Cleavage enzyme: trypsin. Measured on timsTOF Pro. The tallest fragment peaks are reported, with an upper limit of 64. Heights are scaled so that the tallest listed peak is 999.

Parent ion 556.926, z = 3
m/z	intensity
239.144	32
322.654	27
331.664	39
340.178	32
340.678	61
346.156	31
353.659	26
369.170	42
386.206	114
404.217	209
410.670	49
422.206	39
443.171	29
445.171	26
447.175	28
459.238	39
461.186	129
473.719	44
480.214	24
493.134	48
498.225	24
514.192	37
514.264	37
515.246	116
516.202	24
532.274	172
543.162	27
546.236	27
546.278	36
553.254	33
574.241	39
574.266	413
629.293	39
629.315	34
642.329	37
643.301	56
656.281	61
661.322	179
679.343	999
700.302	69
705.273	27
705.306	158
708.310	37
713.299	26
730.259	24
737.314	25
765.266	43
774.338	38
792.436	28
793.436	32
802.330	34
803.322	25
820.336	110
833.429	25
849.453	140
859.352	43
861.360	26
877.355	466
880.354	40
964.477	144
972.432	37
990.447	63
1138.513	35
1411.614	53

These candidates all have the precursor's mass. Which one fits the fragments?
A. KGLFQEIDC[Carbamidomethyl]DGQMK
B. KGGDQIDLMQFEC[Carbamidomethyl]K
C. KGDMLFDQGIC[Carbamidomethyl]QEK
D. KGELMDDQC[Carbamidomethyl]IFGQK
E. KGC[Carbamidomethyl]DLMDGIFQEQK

E

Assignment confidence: 0.99
Peak labels: 404.217 -> y3, 532.274 -> y4, 679.343 -> y5, 340.178 -> y5++, 792.436 -> y6, 849.453 -> y7, 964.477 -> y8, 346.156 -> b3, 461.186 -> b4, 574.266 -> b5, 705.306 -> b6, 820.336 -> b7, 410.670 -> b7++, 877.355 -> b8, 990.447 -> b9, 386.206 -> y3-H2O, 514.264 -> y4-H2O, 515.246 -> y4-NH3, 661.322 -> y5-H2O, 331.664 -> y5-NH3++, 443.171 -> b4-H2O, 802.330 -> b7-H2O, 803.322 -> b7-NH3, 859.352 -> b8-H2O, 972.432 -> b9-H2O